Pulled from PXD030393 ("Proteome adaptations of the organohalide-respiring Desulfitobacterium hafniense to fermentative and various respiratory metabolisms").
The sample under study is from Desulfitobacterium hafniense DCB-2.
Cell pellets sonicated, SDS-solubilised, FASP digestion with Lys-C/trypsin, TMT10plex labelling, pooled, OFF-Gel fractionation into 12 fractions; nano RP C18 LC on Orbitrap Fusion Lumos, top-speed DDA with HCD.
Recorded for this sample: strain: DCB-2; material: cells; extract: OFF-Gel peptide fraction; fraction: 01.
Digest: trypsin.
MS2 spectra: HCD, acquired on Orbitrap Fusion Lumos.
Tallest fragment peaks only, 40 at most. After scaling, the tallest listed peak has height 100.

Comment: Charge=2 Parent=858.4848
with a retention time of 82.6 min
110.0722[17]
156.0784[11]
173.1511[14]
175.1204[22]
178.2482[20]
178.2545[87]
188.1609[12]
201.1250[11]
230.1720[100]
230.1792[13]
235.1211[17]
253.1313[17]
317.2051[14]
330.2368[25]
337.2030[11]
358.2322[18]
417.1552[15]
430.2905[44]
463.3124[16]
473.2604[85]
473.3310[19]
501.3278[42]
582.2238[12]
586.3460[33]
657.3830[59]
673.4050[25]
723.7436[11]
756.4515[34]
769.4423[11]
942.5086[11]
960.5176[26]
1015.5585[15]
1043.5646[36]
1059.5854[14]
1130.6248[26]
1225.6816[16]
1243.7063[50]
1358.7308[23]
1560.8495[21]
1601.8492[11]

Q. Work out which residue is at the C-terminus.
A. R, that is, arginine.

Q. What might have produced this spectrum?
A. (+229.16)-QDIAVTGEISIQGR
ID confidence: 0.99

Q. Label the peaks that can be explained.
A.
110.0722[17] ?
156.0784[11] ?
173.1511[14] ?
175.1204[22] y1
178.2482[20] ?
178.2545[87] ?
188.1609[12] ?
201.1250[11] int(VT)
230.1720[100] intact tag
230.1792[13] ?
235.1211[17] ?
253.1313[17] ?
317.2051[14] ?
330.2368[25] a1
337.2030[11] ?
358.2322[18] b1
417.1552[15] ?
430.2905[44] ?
463.3124[16] ?
473.2604[85] b2
473.3310[19] ?
501.3278[42] ?
582.2238[12] ?
586.3460[33] b3
657.3830[59] b4
673.4050[25] y6
723.7436[11] ?
756.4515[34] b5
769.4423[11] ?
942.5086[11] y9-H2O
960.5176[26] y9
1015.5585[15] ?
1043.5646[36] b8
1059.5854[14] y10
1130.6248[26] y11
1225.6816[16] b10-H2O
1243.7063[50] y12
1358.7308[23] y13
1560.8495[21] ?
1601.8492[11] ?

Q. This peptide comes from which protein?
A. endopeptidase La (Dhaf_4930, B8G0I8), residues 583 to 596.

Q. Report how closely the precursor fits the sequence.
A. Expected m/z 858.4781; deviation +7.8 ppm.